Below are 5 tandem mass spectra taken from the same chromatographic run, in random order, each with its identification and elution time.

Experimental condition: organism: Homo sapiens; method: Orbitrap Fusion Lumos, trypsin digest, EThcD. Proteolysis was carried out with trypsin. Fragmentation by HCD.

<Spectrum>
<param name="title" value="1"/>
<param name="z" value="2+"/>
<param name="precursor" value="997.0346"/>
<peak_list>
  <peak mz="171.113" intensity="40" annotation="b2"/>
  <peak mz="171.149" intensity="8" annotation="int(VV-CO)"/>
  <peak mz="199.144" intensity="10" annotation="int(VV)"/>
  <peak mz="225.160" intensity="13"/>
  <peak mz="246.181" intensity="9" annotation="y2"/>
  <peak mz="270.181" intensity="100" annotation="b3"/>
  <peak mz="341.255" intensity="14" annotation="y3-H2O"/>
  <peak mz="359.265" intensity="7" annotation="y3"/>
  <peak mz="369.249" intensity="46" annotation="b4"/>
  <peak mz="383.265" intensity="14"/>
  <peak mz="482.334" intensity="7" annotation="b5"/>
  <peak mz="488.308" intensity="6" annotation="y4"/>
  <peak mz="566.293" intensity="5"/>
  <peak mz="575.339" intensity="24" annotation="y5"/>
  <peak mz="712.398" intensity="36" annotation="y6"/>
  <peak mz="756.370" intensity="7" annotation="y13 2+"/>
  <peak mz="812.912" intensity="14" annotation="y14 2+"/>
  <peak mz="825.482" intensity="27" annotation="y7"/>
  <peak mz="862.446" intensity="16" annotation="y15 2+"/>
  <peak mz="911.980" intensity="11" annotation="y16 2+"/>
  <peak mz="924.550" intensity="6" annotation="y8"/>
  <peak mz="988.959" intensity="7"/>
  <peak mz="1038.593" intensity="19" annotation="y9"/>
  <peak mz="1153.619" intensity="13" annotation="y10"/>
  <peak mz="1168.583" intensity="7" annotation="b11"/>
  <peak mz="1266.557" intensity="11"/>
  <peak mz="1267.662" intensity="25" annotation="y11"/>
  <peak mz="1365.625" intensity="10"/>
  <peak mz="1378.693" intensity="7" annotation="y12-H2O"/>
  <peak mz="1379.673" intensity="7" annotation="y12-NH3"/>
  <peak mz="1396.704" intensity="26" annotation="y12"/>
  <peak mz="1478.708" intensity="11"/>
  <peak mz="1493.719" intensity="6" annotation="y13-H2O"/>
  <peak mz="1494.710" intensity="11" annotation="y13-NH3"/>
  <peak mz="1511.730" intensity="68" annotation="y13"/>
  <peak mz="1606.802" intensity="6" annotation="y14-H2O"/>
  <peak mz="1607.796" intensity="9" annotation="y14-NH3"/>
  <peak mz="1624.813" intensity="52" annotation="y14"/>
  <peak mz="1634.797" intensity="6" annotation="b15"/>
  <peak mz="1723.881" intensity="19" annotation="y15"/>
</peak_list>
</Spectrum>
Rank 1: AVVVLDENDNVLHSELVK (confidence 0.99)
RT: 91.0 min

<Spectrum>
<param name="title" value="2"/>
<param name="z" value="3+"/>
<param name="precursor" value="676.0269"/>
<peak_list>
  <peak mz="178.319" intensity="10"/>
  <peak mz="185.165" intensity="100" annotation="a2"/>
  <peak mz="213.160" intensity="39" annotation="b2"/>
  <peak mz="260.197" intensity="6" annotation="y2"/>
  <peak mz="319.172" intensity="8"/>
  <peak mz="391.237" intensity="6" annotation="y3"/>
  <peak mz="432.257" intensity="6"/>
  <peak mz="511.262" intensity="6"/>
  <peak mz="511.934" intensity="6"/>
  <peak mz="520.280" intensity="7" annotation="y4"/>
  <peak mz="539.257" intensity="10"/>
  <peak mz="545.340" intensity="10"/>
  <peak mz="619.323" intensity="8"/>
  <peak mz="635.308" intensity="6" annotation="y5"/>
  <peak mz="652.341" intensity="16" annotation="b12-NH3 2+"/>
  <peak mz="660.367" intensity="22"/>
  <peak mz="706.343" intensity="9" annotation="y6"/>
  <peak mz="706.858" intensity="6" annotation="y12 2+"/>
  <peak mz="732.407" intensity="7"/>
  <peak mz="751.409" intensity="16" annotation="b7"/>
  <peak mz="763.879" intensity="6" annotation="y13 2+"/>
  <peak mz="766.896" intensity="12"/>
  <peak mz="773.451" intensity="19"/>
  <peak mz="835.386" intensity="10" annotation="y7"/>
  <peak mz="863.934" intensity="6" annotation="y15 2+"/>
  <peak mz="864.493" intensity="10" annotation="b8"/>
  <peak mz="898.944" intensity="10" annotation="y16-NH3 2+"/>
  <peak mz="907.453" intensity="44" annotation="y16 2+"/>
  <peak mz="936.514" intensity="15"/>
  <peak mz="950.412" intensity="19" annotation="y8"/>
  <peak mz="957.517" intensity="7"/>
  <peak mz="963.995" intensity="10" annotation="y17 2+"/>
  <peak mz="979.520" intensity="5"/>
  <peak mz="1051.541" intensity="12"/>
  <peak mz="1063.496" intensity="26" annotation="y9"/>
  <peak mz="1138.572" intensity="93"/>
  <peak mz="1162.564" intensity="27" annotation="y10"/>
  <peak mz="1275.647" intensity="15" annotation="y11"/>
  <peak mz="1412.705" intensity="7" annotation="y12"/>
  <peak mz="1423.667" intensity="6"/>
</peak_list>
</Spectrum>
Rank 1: VLSTVNHLVLDEADEMLK (confidence 0.90)
Probable co-eluting peptide: LVSDYIDLLGSR [z=2] - y3 319.172, y4 432.257, y5 545.340, y6 660.367, y7 773.451, y8 936.514, y9 1051.541, y10 1138.572
RT: 117.1 min

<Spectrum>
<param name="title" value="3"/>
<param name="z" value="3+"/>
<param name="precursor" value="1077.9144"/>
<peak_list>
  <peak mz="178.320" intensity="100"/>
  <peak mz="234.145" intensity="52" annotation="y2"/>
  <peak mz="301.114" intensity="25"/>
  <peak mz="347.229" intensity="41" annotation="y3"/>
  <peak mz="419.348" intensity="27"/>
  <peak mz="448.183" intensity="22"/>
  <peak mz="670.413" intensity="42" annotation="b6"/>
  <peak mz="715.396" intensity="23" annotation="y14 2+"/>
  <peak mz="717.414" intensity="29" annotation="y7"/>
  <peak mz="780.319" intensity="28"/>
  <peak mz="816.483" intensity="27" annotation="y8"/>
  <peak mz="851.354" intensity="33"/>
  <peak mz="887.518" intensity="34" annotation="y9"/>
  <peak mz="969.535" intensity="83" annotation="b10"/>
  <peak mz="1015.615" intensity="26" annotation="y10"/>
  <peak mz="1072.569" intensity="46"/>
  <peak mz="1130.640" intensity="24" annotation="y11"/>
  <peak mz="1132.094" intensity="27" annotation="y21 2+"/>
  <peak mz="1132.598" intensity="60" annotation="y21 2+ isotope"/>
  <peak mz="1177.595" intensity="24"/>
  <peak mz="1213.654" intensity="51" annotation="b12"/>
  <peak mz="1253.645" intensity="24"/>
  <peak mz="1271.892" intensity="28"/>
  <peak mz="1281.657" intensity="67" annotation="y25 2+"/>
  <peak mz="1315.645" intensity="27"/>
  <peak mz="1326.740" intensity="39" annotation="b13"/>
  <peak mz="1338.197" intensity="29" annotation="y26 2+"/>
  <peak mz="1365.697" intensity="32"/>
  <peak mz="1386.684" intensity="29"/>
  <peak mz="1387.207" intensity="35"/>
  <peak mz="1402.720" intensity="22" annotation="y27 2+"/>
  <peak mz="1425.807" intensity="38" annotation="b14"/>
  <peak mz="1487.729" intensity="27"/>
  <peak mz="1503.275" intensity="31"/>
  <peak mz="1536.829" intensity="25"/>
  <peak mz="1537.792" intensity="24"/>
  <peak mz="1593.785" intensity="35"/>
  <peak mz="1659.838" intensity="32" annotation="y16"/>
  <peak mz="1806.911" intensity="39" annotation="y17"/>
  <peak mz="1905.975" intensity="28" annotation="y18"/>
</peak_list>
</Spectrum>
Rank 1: KVSLELGGNAPFIVFDDADLDKAVEGAIISK (confidence 0.99)
RT: 160.8 min

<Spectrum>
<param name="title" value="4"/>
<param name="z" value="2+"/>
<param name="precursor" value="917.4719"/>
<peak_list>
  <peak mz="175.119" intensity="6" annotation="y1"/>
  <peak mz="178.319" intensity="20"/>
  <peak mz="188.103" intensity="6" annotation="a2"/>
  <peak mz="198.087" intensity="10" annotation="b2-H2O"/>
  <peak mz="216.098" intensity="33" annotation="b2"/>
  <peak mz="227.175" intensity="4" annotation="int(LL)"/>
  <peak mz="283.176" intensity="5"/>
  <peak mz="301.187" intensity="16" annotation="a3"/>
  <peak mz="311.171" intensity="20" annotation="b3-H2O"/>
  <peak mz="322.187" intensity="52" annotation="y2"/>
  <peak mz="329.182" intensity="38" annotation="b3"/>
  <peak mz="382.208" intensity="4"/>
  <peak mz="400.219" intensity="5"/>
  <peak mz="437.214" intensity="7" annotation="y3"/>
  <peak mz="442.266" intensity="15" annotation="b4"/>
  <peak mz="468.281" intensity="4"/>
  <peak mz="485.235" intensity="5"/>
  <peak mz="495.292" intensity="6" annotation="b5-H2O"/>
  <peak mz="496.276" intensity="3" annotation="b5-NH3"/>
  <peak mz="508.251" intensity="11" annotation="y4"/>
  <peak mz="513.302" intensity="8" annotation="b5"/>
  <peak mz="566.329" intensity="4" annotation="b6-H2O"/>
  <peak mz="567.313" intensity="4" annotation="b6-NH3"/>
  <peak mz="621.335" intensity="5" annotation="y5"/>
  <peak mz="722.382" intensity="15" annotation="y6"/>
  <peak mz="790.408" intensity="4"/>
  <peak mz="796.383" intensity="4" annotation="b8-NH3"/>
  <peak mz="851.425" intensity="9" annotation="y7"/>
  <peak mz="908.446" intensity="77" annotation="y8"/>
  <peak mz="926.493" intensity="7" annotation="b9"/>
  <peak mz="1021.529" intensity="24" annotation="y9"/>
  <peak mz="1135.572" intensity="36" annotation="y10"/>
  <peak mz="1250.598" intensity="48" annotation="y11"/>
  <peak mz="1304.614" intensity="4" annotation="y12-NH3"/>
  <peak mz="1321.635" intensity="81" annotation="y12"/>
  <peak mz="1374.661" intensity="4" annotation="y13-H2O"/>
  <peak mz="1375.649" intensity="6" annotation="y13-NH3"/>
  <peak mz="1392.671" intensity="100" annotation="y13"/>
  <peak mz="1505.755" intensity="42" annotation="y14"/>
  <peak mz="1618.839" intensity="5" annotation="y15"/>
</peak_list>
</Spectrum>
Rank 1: NTLLAADNIGETIADFR (confidence 0.99)
RT: 132.1 min

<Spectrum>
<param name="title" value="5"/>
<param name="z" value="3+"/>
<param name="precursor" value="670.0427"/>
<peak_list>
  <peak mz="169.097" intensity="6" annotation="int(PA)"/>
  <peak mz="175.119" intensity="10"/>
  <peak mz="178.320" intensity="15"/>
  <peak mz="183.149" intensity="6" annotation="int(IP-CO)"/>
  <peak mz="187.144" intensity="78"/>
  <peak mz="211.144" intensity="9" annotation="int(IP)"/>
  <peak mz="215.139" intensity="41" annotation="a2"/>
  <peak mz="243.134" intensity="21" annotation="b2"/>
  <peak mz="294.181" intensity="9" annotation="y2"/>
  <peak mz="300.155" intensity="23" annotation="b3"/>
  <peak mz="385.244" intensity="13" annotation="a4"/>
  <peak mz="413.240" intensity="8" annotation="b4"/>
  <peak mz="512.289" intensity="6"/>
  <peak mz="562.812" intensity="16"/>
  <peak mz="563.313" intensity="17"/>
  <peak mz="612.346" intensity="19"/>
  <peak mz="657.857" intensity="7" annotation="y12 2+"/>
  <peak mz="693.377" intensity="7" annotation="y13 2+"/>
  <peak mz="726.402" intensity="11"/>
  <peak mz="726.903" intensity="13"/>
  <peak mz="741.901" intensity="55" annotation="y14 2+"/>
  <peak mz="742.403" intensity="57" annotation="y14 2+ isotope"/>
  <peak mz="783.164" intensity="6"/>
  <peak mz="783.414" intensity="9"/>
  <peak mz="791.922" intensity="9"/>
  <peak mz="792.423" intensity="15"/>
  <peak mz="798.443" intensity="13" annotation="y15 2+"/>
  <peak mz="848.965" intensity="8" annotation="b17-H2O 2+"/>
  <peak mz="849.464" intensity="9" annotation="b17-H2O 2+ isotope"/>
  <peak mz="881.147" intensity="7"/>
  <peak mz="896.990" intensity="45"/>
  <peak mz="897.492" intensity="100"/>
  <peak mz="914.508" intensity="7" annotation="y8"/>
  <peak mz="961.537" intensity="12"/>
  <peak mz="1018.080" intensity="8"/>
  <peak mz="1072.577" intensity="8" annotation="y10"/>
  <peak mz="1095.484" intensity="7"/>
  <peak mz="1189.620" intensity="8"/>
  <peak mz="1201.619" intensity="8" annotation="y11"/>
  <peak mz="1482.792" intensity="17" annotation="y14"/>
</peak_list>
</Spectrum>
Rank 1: LEGIIPALESAHALAEVFK (confidence 0.99)
RT: 152.0 min